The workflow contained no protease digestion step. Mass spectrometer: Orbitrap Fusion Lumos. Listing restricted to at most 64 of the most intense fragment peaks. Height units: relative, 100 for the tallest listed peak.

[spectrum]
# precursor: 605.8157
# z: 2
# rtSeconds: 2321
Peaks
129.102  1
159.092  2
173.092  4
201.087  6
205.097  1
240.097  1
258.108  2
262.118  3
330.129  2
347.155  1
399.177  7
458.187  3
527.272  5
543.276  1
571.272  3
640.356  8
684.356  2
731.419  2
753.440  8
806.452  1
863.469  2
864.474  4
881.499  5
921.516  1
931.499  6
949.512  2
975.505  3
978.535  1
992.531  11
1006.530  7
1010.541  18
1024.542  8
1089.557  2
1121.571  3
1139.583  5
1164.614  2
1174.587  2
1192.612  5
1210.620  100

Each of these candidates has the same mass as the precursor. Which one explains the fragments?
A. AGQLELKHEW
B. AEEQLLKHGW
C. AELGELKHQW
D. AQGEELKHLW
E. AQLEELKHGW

B = AEEQLLKHGW.

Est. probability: 99%
Ion assignments: imm(W) = 159.092, a2 = 173.092, b2 = 201.087, y1 = 205.097, internal-EQ-H2O = 240.097, internal-EQ = 258.108, y2 = 262.118, b3 = 330.129, y3 = 399.177, b4 = 458.187, y4 = 527.272, a5 = 543.276, b5 = 571.272, y5 = 640.356, b6 = 684.356, y6 = 753.440, y7-NH3 = 864.474, y7 = 881.499, a8 = 921.516, b8-H2O = 931.499, b8 = 949.512, a9 = 978.535, y8-H2O = 992.531, b9 = 1006.530, y8 = 1010.541, y9-H2O = 1121.571, y9 = 1139.583, precursor = 1210.620